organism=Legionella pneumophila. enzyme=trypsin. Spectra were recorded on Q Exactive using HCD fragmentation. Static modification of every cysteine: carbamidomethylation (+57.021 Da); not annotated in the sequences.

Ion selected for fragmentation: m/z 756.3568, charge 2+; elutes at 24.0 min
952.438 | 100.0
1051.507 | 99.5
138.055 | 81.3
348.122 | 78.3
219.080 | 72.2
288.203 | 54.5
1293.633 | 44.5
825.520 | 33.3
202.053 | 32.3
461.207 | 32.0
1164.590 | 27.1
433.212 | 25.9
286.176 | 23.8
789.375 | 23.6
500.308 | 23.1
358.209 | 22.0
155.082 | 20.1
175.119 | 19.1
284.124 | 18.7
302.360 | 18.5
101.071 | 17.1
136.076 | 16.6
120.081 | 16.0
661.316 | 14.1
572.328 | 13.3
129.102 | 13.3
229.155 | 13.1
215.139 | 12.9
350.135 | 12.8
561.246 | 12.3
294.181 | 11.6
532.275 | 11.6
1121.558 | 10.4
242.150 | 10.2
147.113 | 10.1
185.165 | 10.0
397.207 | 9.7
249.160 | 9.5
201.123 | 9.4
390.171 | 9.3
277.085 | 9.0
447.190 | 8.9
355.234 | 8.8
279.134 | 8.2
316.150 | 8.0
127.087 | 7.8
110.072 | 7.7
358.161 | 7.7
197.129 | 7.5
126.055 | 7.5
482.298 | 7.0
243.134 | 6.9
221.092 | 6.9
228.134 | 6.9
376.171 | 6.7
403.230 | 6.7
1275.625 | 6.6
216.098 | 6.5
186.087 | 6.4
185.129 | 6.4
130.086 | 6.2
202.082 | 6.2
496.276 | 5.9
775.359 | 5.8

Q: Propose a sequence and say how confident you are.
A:
* AM(ox)EIVYQEEDLR - confident, 99%

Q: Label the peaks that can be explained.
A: 101.071 (immonium Q), 136.076 (immonium Y), 155.082 (b2-CH4SO), 175.119 (y1), 215.139 (internal-EI-CO), 219.080 (b2), 243.134 (internal-EI), 277.085 (internal-M(ox)E), 284.124 (b3-CH4SO), 288.203 (y2), 348.122 (b3), 358.161 (internal-EDL), 390.171 (internal-M(ox)EI), 397.207 (b4-CH4SO), 403.230 (y3), 433.212 (a4), 461.207 (b4), 496.276 (b5-CH4SO), 532.275 (y4), 661.316 (y5), 789.375 (y6), 952.438 (y7), 1051.507 (y8), 1164.590 (y9), 1275.625 (y10-H2O), 1293.633 (y10)

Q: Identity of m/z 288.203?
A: At m/z 288.203: y2, corresponding to the last 2 residues (LR), charge 1+.

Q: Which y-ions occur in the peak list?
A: y1, y2, y3, y4, y5, y6, y7, y8, y9 and y10.

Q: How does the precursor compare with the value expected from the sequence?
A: The calculated m/z is 756.3560, so the error is +1.1 ppm.

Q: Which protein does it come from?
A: Carbamoyl phosphate synthase large chain (carB, A0AAN5KRW8), residues 721 to 732.